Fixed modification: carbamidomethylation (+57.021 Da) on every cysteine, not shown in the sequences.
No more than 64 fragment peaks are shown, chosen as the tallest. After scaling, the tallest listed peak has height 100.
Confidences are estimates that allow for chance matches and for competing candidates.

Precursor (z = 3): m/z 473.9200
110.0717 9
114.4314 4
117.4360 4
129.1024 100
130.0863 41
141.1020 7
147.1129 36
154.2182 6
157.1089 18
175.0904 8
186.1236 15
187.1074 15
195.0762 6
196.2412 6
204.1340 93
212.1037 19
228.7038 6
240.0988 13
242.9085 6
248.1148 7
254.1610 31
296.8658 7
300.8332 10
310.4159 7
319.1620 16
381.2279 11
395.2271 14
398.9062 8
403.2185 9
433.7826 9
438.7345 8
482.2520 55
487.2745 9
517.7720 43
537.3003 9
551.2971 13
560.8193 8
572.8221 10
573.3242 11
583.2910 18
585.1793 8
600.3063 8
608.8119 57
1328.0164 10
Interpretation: RPRPPNAPSQDGK
Confidence in the match: 0.99
Elemental formula: C59H98N22O19
Calculated mass: 1418.7379 Da
Share of listed intensity explained: 57%
Cleavages seen: 6 of 12
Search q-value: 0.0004
Protein's organism: Homo sapiens
Order not fixed by the main ion series: R1-P2, R3-A7, P8-S9
Assignments:
147.11 y1
204.13 y2
319.16 y3
254.16 b2
395.23 b7 2+
487.27 b9 2+
551.30 b10 2+
608.81 b11 2+
129.10 y1-H2O
130.09 y1-NH3
186.12 y2-H2O
187.11 y2-NH3
212.10 int(PN)

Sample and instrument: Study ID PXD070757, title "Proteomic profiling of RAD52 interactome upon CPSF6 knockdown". Material from Homo sapiens was analysed. The proteins were cleaved with trypsin. The fragmentation method was HCD, and the measurements were made on Q Exactive.